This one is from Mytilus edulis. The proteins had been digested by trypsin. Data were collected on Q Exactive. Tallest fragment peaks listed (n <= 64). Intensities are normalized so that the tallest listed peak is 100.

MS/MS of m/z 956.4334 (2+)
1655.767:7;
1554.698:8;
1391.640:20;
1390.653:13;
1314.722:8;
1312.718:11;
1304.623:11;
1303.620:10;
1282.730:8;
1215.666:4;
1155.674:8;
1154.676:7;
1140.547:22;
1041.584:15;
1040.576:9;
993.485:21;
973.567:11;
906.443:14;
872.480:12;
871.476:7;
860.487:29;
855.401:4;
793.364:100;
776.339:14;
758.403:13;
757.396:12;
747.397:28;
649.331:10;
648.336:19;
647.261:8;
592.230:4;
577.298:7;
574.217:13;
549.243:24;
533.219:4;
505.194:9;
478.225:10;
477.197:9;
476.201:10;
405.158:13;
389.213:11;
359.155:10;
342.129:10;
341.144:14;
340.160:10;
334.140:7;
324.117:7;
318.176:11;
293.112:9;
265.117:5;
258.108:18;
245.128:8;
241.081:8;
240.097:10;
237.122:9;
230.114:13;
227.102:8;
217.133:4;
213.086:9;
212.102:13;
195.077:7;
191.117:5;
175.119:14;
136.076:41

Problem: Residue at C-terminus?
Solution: K (lysine).

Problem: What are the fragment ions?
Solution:
136.076: imm. Y
217.133: int. PF-CO
230.114: a2
237.122: int. TY-CO
240.097: b2-H2O
241.081: b2-NH3
245.128: int. PF
258.108: b2
265.117: int. TY
318.176: y3
341.144: b3-H2O
342.129: b3-NH3
359.155: b3
389.213: y4
405.158: int. PFC(cam)
505.194: b4-NH3
533.219: int. PFC(cam)AG
549.243: y5
647.261: int. PFC(cam)AGN
776.339: y7-NH3
793.364: y7
906.443: y8
993.485: y9
1140.547: y10
1303.620: y11
1304.623: y11 isotope
1390.653: y12

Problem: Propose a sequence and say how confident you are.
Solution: QETYSYFSLPFC(cam)AGNK
Match confidence: 0.99